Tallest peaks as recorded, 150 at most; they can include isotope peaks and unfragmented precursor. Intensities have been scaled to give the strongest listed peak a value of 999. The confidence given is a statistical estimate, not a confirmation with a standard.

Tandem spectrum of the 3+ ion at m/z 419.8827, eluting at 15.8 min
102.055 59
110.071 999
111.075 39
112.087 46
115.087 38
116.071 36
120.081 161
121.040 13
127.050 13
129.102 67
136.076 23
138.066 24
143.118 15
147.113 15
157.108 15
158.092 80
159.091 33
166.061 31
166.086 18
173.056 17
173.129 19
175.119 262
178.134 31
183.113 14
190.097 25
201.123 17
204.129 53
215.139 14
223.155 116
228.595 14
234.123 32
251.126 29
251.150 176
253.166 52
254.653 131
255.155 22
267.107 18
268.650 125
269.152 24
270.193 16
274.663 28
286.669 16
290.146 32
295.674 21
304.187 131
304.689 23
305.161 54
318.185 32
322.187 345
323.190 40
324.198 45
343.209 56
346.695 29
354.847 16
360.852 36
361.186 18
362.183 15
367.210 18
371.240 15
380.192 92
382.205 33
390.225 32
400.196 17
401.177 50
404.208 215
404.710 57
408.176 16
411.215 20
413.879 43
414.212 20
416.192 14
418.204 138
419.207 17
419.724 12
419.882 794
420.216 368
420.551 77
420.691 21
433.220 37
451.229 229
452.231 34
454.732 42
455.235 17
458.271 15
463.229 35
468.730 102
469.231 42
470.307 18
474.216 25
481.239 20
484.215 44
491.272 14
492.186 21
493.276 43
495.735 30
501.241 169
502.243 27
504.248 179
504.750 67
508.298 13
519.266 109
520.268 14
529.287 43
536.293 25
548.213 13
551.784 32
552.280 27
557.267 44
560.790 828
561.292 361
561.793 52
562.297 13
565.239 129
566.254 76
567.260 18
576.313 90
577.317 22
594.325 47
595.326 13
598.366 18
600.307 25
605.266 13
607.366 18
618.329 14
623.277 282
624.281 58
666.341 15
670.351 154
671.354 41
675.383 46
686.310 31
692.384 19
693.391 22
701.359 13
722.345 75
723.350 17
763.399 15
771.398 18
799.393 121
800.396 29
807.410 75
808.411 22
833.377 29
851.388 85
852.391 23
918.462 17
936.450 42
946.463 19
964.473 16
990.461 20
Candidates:
* HLREVGDEFR (0.99)
Modifications: none; Molecular formula: C54H84N18O17; Source protein: GDP-fucose protein O-fucosyltransferase 2 (POFUT2, Q9Y2G5); Location: 245-254; Precursor neutral mass: 1256.626 Da
Interpreted peaks:
imm. H: 110.071
y9²⁺: 560.790
p³⁺: 419.882
p³⁺ 13C: 420.216
y9²⁺ 13C: 561.292
y2: 322.187
y5: 623.277
y1: 175.119
y3: 451.229
b7²⁺: 404.208
y8²⁺: 504.248
b2: 251.150
imm. F: 120.081
b4²⁺: 268.650
a2: 223.155
b4-NH3: 519.266
b8²⁺: 468.730
y7: 851.388
y1-NH3: 158.092
p³⁺ 13C2: 420.551
y4: 566.254
b7: 807.410
y6: 722.345
y8²⁺ 13C: 504.750
imm. E: 102.055
y5 13C: 624.281
b7²⁺ 13C: 404.710
y2-NH3: 305.161
b3²⁺: 204.129
y9²⁺ 13C2: 561.793
imm. R-NH3: 112.087
p-H2O³⁺: 413.879
b8: 936.450
b8²⁺ 13C: 469.231
y2 13C: 323.190
imm. H 13C: 111.075
y3-H2O: 433.220
y3 13C: 452.231
b3-NH3: 390.225
b5²⁺: 318.185
y9-H2O²⁺: 551.784
y8-NH3²⁺: 495.735
b6²⁺: 346.695
y7-H2O: 833.377
b4: 536.293
b4²⁺ 13C: 269.152
y7 13C: 852.391
b7 13C: 808.411
p-H2O³⁺ 13C: 414.212
y8-NH3: 990.461
b6: 692.384
y4 13C: 567.260
y6 13C: 723.350
internal GD: 173.056
internal LR: 270.193
y1-H2O: 157.108
b4-NH3 13C: 520.268
y5-H2O: 605.266
a4: 508.298
y9²⁺ 13C3: 562.297

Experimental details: Biological source: Homo sapiens. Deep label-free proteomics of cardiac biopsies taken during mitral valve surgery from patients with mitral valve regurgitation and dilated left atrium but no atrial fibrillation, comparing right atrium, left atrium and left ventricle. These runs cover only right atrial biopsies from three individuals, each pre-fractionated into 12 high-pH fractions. The sample: material: right atrium biopsy; clinical group: mitral valve regurgitation; fraction: 7. Proteins were proteolysed with trypsin. Instrument: Q Exactive, HCD.